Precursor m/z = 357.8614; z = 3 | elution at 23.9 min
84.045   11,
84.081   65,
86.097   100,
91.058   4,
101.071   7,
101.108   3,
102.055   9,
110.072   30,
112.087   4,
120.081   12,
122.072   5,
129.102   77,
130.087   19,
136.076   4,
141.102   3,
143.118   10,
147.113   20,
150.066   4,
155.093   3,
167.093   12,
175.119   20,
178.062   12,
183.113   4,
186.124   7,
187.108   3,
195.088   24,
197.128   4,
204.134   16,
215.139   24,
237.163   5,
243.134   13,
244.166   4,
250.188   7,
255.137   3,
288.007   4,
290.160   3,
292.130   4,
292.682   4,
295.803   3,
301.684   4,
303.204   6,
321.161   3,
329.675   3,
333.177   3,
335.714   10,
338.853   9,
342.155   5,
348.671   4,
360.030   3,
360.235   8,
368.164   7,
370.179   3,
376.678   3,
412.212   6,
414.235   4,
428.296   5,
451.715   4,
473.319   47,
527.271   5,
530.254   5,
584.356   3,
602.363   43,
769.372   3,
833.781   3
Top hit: GHFKGNQVGK (confidence 0.99)
Modifications: none | Calculated mass: 1070.5621 Da | Mass error: +0.2 ppm | Explained intensity: 45% | Bond coverage: 8 of 9 | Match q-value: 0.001 | Protein: GEO07453p1 (RpL26, Q9VVU2) | Position in protein: 60-69 | Residues the ladder does not order: K4-G5
Peak identities: Q-NH3 immonium = 84.05 | K-NH3 immonium = 84.08 | Q immonium = 101.07 | K immonium = 101.11 | H immonium = 110.07 | F immonium = 120.08 | y1-H2O = 129.10 | y1-NH3 = 130.09 | y1 = 147.11 | a2 = 167.09 | y2-H2O = 186.12 | y2-NH3 = 187.11 | b2 = 195.09 | y2 = 204.13 | b5-H2O++ = 255.14 | y3 = 303.20 | b6++ = 321.16 | y9+++ = 338.85 | b3 = 342.16 | b7-NH3++ = 376.68 | y4-NH3 = 414.24 | b5 = 527.27 | b7 = 769.37

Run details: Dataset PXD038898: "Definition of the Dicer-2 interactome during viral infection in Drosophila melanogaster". The specimen is from Drosophila melanogaster. The proteins had been digested by trypsin. The instrument used was Q Exactive.